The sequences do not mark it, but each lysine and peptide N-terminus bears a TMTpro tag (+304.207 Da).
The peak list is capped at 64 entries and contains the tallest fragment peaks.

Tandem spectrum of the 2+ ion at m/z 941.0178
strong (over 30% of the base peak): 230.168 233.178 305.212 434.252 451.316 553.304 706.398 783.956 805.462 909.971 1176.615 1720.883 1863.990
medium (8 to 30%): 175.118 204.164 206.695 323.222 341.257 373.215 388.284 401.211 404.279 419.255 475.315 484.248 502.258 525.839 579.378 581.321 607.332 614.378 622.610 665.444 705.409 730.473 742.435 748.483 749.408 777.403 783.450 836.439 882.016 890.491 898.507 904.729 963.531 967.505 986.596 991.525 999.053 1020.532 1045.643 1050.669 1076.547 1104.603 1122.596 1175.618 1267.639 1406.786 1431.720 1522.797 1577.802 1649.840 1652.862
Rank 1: GTGSVVGELM(+31.99)YK - 0.90
Modified residues: dioxidation on M10 | Precursor mass error: +0.0 ppm | Intensity explained: 29% | Cleavages seen: 7 of 11 | Species: Mus musculus | Residues the ladder does not order: G1-S4, G7-E8
Assignments:
305.212 → whole tag
451.316 → y1+
706.398 → b5+
805.462 → b6+
607.332 → b4+
1076.547 → y6+
991.525 → b8+
777.403 → y3+
614.378 → y2+
963.531 → a8+
1175.618 → y7+
890.491 → y4+
1267.639 → b10+
1104.603 → b9+

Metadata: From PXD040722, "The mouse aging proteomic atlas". Source species: Mus musculus. Tissue pulverised in liquid nitrogen; whole-tissue lysate in Laemmli buffer or low-soluble fraction after SDS/water washes; S-Trap trypsin digestion, TMT16plex labelling, high-pH RP fractionation; nano-LC C18 on Orbitrap Fusion Lumos, positive DDA. Recorded for this sample: strain: C57BL/6J; genotype: wild type; mixed in run: ages 6, 15, 24 and 30 months. Peptides were produced with trypsin as the protease. What were the spectra measured on? Orbitrap Fusion Lumos.